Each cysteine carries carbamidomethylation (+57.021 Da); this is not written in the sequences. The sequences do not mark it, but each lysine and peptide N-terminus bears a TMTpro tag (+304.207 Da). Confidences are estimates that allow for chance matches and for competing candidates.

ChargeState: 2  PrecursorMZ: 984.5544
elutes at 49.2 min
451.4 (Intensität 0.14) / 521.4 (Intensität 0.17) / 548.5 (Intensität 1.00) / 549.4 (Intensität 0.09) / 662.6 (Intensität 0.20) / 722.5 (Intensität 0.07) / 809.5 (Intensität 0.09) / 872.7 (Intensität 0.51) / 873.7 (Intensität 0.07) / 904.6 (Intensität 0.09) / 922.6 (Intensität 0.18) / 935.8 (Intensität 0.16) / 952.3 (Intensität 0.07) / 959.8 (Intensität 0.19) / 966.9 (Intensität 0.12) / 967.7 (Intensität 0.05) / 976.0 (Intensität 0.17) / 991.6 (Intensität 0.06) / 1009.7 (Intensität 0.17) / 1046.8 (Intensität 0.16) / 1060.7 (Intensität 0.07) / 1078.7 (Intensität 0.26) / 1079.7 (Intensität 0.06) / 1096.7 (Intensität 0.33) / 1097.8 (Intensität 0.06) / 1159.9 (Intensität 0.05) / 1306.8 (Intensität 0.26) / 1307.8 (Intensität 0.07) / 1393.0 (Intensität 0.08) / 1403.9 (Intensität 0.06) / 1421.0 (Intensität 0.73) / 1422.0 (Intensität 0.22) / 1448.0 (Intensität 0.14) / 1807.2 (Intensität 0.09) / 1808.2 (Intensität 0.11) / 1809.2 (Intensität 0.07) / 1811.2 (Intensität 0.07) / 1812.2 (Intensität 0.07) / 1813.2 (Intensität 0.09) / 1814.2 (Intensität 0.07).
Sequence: TDNSSLSSPLNPK
Conf.: very strong, 99%
Also possible: none in contention
Modifications: only the fixed ones; Calculated mass: 1967.0821 Da; Explained intensity: 84%; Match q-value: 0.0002; Order taken from the database: T1-D2, N3-S4, P9-L10
Labelled peaks: y1 = 451.4; y2 = 548.5; y3 = 662.6; y5 = 872.7; y6 = 959.8; y7 = 1046.8; y8 = 1159.9; y11 = 1448.0; b2 = 521.4; b4 = 722.5; b5 = 809.5; b6 = 922.6; b7 = 1009.7; b8 = 1096.7; b10 = 1306.8; b11 = 1421.0; b6-H2O = 904.6; b7-H2O = 991.6; b8-H2O = 1078.7; b11-NH3 = 1403.9; a11 = 1393.0; prec-H2O++ = 976.0; y2 isotope = 549.4; y5 isotope = 873.7; b8 isotope = 1097.8; b10 isotope = 1307.8; b11 isotope = 1422.0

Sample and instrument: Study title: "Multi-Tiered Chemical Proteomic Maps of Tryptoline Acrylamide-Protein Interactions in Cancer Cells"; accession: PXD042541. Material from Homo sapiens was analysed. Recorded for this sample: strain: Ramos; material: cells. Digested with trypsin. Method used for fragmentation: CID. Fragment masses are of low resolution, good to about 0.5 m/z.